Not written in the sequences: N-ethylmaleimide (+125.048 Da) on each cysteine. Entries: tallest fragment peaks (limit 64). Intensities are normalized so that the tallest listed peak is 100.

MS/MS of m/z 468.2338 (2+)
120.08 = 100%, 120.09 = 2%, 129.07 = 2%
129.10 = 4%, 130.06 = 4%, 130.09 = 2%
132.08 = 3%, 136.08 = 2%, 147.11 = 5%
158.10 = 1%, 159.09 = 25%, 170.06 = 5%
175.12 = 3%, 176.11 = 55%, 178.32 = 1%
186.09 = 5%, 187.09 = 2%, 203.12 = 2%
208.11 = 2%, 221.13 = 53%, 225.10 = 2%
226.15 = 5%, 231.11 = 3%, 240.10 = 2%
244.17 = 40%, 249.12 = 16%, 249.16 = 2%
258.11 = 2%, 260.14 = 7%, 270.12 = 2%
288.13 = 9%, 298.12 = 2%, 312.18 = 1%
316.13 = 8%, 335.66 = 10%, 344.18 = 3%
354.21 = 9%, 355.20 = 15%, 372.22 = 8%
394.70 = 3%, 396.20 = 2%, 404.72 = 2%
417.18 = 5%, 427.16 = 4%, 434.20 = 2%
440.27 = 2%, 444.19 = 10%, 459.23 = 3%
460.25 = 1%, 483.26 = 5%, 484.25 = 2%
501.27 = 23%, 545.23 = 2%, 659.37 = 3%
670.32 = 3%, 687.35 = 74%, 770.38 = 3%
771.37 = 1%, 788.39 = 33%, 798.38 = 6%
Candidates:
#1 FTWEQPK, probability 99%
Mods: none
Molecular formula: C45H62N10O12
Calculated mass: 934.4549 Da
Intensity explained: 80%
Neutral mass: 934.453 Da
Cleavage: one end was not made by the enzyme
Peak identities:
y1 +K	147.11
y2 +P	244.17
y3 +Q	372.22
y4 +E	501.27
y5 +W	687.35
y5²⁺	344.18
y6 +T	788.39
y6²⁺	394.70
b2 +FT	249.12
y1-H2O	129.10
y1-NH3	130.09
y2-H2O	226.15
y3-H2O	354.21
y3-NH3	355.20
y4-H2O	483.26
y5-NH3	670.32
y5-NH3²⁺	335.66
y6-H2O	770.38
b2-H2O	231.11
a2	221.13
parent-H2O²⁺	459.23
internal EQ-H2O	240.10
internal EQ	258.11
internal TW-CO	260.14
internal TW-H2O	270.12
internal TW	288.13
internal WE-H2O	298.12
internal WE	316.13
internal WEQ	444.19
internal TWEQ	545.23
Imm-F	120.08
Imm-W	159.09

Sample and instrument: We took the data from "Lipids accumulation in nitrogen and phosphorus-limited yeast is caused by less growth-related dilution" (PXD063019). Organisms in this study: Yarrowia lipolytica and Rhodotorula toruloides. Conditions of this sample: strain: IFO0880; material: cells; method: label-free data-dependent acquisition, Orbitrap Fusion Lumos. Proteins were digested with trypsin. Fragmentation | HCD.